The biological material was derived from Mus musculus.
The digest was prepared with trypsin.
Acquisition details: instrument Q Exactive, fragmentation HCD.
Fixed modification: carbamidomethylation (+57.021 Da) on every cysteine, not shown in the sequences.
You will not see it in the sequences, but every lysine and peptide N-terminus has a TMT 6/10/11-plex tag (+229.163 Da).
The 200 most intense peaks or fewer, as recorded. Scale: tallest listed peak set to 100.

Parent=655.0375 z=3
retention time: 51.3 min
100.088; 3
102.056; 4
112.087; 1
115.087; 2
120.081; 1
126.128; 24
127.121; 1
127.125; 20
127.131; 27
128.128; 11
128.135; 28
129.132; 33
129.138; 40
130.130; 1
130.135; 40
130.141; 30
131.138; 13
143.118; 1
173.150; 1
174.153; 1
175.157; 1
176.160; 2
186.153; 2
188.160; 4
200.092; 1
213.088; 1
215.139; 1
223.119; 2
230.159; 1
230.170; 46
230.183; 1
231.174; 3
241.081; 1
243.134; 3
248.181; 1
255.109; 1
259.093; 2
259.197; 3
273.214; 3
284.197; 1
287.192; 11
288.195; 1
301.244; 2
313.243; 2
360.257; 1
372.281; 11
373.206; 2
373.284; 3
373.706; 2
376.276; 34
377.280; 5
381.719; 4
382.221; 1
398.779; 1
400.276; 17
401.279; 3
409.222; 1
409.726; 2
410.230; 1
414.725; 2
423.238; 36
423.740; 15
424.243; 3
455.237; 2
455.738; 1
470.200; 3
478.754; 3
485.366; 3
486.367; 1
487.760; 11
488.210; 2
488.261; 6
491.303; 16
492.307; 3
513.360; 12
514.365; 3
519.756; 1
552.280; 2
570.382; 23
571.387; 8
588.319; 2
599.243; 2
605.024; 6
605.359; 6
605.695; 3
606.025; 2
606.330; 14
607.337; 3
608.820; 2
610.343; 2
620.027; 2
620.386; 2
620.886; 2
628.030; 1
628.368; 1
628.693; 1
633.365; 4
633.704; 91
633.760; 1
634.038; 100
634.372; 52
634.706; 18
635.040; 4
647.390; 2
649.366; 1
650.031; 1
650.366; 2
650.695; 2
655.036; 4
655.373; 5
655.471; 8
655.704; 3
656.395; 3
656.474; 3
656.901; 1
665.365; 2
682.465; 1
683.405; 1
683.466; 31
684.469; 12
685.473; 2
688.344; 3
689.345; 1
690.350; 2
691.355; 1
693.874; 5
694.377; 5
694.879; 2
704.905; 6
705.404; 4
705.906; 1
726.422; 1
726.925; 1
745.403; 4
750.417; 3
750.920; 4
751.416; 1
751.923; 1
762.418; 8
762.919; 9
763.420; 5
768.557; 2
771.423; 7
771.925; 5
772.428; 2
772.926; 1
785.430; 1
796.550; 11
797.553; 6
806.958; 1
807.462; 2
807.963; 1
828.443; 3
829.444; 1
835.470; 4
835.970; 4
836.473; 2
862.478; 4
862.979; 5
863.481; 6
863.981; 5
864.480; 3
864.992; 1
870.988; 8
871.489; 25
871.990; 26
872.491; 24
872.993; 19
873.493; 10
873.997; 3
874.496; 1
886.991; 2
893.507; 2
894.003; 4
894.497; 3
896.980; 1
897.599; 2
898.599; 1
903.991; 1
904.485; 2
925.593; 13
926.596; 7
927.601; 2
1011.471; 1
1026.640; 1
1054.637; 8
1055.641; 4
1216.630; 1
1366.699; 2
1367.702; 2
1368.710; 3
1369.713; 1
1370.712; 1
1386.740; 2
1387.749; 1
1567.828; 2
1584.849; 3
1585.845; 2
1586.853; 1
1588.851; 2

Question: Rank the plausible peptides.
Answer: {"GLLGLLEEM[Oxidation]RDDK": "99%"}

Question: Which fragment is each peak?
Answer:
| m/z | ion |
|---|---|
| 102.06 | imm(E) |
| 112.09 | imm(R-NH3) |
| 126.13 | reporter |
| 127.12 | reporter |
| 127.13 | reporter |
| 127.13 | reporter |
| 128.13 | reporter |
| 128.14 | reporter |
| 129.13 | reporter |
| 129.14 | reporter |
| 130.13 | reporter |
| 130.14 | reporter |
| 130.14 | reporter |
| 131.14 | reporter |
| 230.17 | intact tag |
| 231.17 | intact tag M+1 |
| 259.20 | a1 |
| 284.20 | LLG internal |
| 287.19 | b1 |
| 288.20 | b1 M+1 |
| 372.28 | a2 |
| 373.21 | y4-NH3++ |
| 373.28 | a2 M+1 |
| 373.71 | y4-NH3++ M+1 |
| 376.28 | y1 |
| 377.28 | y1 M+1 |
| 381.72 | y4++ |
| 382.22 | y4++ M+1 |
| 400.28 | b2 |
| 401.28 | b2 M+1 |
| 423.24 | y5-CH4SO++ |
| 423.74 | y5-CH4SO++ M+1 |
| 424.24 | y5-CH4SO++ M+2 |
| 455.24 | y5++ |
| 455.74 | y5++ M+1 |
| 485.37 | a3 |
| 486.37 | a3 M+1 |
| 487.76 | y6-CH4SO++ |
| 488.26 | y6-CH4SO++ M+1 |
| 491.30 | y2 |
| 492.31 | y2 M+1 |
| 513.36 | b3 |
| 514.37 | b3 M+1 |
| 519.76 | y6++ |
| 570.38 | b4 |
| 571.39 | b4 M+1 |
| 588.32 | y3-H2O |
| 606.33 | y3 |
| 607.34 | y3 M+1 |
| 633.70 | p-CH4SO+++ |
| 634.04 | p-CH4SO+++ M+1 |
| 634.37 | p-CH4SO+++ M+2 |
| 634.71 | p-CH4SO+++ M+3 |
| 649.37 | p-NH3+++ |
| 655.04 | p+++ |
| 655.37 | p+++ M+1 |
| 655.47 | a5 |
| 655.70 | p+++ M+2 |
| 656.47 | a5 M+1 |
| 683.47 | b5 |
| 684.47 | b5 M+1 |
| 685.47 | b5 M+2 |
| 745.40 | y4-NH3 |
| 768.56 | a6 |
| 796.55 | b6 |
| 797.55 | b6 M+1 |
| 897.60 | a7 |
| 898.60 | a7 M+1 |
| 925.59 | b7 |
| 926.60 | b7 M+1 |
| 927.60 | b7 M+2 |
| 1026.64 | a8 |
| 1054.64 | b8 |
| 1055.64 | b8 M+1 |
| 1216.63 | y8-CH4SO |
| 1386.74 | y10-CH4SO |
| 1387.75 | y10-CH4SO M+1 |

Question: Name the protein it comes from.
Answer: Myosin-2 (Myh2, G3UW82), residues 775 to 787; it is shared, with other genes numbering 1.

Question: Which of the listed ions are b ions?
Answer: b1, b2, b3, b4, b5, b6, b7 and b8.

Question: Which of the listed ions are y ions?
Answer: y1, y2, y3, y4, y5 and y6.

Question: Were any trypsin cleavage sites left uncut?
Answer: Total missed: 1 (after R10).